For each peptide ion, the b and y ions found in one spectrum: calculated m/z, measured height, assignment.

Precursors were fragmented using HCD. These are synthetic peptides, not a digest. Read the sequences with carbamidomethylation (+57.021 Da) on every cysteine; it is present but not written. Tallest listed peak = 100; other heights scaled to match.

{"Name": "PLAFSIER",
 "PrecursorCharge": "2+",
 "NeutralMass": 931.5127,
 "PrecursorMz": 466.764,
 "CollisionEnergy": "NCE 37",
 "mz": [175.119,211.144,282.181,304.162,326.177,417.246,429.250,504.278,516.282,651.346,722.383,835.467],
 "y": [30,34,19,4,1,5,1,18,1,32,100,48],
 "assignment": ["y1","b2","b3","y2","y5²⁺","y3","b4","y4","b5","y5","y6","y7"]}

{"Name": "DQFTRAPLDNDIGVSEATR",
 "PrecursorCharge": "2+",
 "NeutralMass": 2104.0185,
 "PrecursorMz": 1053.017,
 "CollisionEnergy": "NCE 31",
 "mz": [175.119,244.093,276.167,347.204,391.161,476.246,492.209,563.278,637.294,648.310,662.347,693.836,693.847,719.347,719.368,722.347,807.416,832.452,857.940,929.484,931.474,947.479,995.503,1044.511,1061.522,1158.554,1176.549,1273.581,1289.633,1386.665,1386.686,1443.686,1457.723,1542.755,1629.787,1758.829],
 "y": [8,5,1,6,2,2,1,3,2,6,1,2,2,8,8,1,2,35,2,7,3,1,100,75,38,4,4,27,2,20,20,1,8,3,1,4],
 "assignment": ["y1","b2","y2","y3","b3","y4","b4","y5","b11²⁺","b5","y6","b12²⁺","y13²⁺","b6","y7","b13²⁺","y15²⁺","y8","y16²⁺","b8","y17²⁺","y9","y18²⁺","b9","y10","b10","y11","b11","y12","b12","y13","b13","y14","b14","b15","b16"]}

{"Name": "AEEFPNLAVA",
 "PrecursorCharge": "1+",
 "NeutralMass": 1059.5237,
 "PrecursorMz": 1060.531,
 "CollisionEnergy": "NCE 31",
 "mz": [189.123,201.087,330.130,373.245,477.198,574.251,584.340,688.294,731.409,801.378,872.415],
 "y": [8,93,100,4,30,9,58,12,8,43,26],
 "assignment": ["y2","b2","b3","y4","b4","b5","y6","b6","y7","b7","b8"]}

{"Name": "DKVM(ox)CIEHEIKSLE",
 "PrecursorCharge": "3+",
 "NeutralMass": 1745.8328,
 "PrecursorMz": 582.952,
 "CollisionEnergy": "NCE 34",
 "mz": [148.060,244.129,261.145,325.635,343.198,348.177,428.232,476.271,490.233,492.753,515.228,549.295,579.750,589.356,629.311,636.292,650.264,700.339,702.828,718.398,743.855,752.363,763.348,855.457,892.390,984.500,1029.449],
 "y": [100,42,28,2,25,5,25,22,13,3,13,4,27,15,14,9,7,8,21,11,10,23,5,11,7,4,3],
 "assignment": ["y1","b2","y2","b5²⁺","b3","y3","y7²⁺","y4","b4","y8²⁺","b8²⁺","y9²⁺","b9²⁺","y5","y10²⁺","b10²⁺","b5","b11²⁺","y11²⁺","y6","b12²⁺","y12²⁺","b6","y7","b7","y8","b8"]}

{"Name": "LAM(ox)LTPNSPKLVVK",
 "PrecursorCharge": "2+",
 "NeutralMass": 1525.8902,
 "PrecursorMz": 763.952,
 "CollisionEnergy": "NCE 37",
 "mz": [147.113,185.128,246.181,332.164,345.250,445.248,458.334,491.308,541.832,546.296,586.429,683.481,770.513,844.423,884.556,981.609,1082.657,1182.655,1195.741],
 "y": [32,36,23,82,8,8,11,11,6,4,3,35,13,3,7,100,23,4,11],
 "assignment": ["y1","b2","y2","b3","y3","b4","y4","y9²⁺","y10²⁺","b5","y5","y6","y7","b8","y8","y9","y10","b11","y11"]}

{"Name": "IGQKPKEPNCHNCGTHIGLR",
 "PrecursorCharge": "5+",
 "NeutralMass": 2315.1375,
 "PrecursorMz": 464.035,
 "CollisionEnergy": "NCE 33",
 "mz": [171.113,175.119,288.203,298.187,299.171,345.224,377.222,388.861,442.205,457.237,458.309,480.219,512.570,514.259,582.788,595.367,598.283,630.633,662.804,673.332,696.415,719.825,753.437,768.351,832.873,896.920,913.467,945.447,1027.510,1164.569],
 "y": [9,20,4,19,3,75,3,7,5,12,53,6,44,16,27,18,17,100,14,23,4,9,13,64,17,10,11,7,13,3],
 "assignment": ["b2","y1","y2","y5²⁺","b3","y3","y7²⁺","y10³⁺","y11³⁺","y8²⁺","y4","y12³⁺","y13³⁺","y9²⁺","y10²⁺","y5","y15³⁺","y16³⁺","y11²⁺","y17³⁺","y6","y12²⁺","y7","y13²⁺","y14²⁺","y15²⁺","y8","y16²⁺","y9","y10"]}

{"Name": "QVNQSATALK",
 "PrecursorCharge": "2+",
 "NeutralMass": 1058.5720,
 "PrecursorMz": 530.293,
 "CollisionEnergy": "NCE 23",
 "mz": [147.113,228.134,260.197,331.234,342.177,416.730,432.282,503.319,590.351,718.409,832.452,931.521],
 "y": [53,33,21,14,20,25,17,36,75,21,100,15],
 "assignment": ["y1","b2","y2","y3","b3","y8²⁺","y4","y5","y6","y7","y8","y9"]}

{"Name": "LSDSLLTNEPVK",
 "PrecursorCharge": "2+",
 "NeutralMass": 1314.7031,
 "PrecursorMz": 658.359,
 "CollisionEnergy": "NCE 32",
 "mz": [147.113,201.123,246.181,316.150,343.234,400.729,403.182,472.277,516.266,586.320,629.350,687.367,800.451,913.535,973.484,1000.567,1115.594,1202.626],
 "y": [11,30,3,15,57,1,22,8,11,19,2,80,100,27,1,29,40,37],
 "assignment": ["y1","b2","y2","b3","y3","y7²⁺","b4","y4","b5","y5","b6","y6","y7","y8","b9","y9","y10","y11"]}